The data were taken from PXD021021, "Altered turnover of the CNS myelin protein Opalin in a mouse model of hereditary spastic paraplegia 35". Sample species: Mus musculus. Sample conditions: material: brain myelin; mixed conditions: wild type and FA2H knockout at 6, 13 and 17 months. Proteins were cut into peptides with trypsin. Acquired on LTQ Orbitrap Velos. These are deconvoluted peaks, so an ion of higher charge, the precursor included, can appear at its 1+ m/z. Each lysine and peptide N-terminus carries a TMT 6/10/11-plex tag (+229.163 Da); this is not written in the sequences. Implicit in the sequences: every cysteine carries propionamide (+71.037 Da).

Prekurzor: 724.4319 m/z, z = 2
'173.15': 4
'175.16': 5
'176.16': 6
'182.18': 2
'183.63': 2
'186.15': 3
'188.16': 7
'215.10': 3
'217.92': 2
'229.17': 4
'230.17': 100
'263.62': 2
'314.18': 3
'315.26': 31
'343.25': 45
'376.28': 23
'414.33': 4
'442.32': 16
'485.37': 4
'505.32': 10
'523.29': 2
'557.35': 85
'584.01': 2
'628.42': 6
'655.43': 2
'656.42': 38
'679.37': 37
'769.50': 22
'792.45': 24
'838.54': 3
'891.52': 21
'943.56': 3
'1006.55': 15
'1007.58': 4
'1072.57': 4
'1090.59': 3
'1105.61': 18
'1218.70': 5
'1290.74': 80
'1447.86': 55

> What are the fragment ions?
y(1) 376.28
y(2) 505.32
y(3) 679.37
y(4) 792.45
y(5) 891.52
y(6) 1006.55
y(7) 1105.61
b(1) 343.25
b(2) 442.32
b(3) 557.35
b(4) 656.42
b(5) 769.50
a(1) 315.26
a(2) 414.33
a(4) 628.42
parent 1447.86
internal VD 215.10
intact tag 230.17

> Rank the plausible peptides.
LVDVICEK, 0.99

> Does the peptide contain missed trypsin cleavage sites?
Missed sites: 0.